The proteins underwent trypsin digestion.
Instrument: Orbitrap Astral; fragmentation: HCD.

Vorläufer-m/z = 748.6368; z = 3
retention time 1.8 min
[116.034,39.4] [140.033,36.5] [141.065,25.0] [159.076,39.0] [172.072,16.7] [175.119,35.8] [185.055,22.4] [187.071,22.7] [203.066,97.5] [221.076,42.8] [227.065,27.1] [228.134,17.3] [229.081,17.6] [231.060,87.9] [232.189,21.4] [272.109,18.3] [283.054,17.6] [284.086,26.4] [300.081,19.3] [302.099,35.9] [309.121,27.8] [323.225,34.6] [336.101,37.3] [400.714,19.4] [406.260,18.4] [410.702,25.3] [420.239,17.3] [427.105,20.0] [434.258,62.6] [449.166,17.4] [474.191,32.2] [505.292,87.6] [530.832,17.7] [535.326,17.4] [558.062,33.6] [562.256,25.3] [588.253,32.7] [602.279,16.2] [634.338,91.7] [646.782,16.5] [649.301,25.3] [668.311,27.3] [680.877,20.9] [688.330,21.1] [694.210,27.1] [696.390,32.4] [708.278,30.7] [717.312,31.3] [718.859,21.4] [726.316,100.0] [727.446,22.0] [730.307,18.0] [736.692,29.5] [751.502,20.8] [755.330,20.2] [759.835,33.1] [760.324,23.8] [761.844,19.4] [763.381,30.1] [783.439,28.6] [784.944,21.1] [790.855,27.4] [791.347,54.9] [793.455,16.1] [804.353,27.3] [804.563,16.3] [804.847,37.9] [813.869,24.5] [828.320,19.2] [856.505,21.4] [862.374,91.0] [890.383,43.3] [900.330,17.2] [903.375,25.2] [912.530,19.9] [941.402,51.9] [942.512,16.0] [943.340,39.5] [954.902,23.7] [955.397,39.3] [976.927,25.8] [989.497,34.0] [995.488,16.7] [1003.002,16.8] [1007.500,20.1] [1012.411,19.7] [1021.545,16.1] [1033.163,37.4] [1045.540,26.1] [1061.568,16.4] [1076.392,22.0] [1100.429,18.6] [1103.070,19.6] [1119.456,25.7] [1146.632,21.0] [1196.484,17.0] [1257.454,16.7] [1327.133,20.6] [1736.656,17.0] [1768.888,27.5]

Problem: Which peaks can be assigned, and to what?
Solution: y(2) 221.076, y(3) 336.101, b(1) 434.258, b(2) 505.292, b(3) 634.338, b(4) 763.381, b(9)²⁺ 668.311, b(12)²⁺ 804.847, b(14)²⁺ 890.383, b(15)²⁺ 954.902, b(16)²⁺ 1012.411, y(2)-H2O 203.066, b(10)-NH3²⁺ 717.312, b(11)-H2O²⁺ 760.324, a(1) 406.260, int GED-H2O 284.086, int GED 302.099, int DRDS 474.191, b(15)²⁺ 13C 955.397

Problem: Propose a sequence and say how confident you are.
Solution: [TMTpro]-EAEEGEDDRDSANGEDDS (prob. 0.99)

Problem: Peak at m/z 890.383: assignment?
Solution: The peak at m/z 890.383 belongs to b(14)²⁺, i.e. the first 14 residues (EAEEGEDDRDSANG), charge 2+.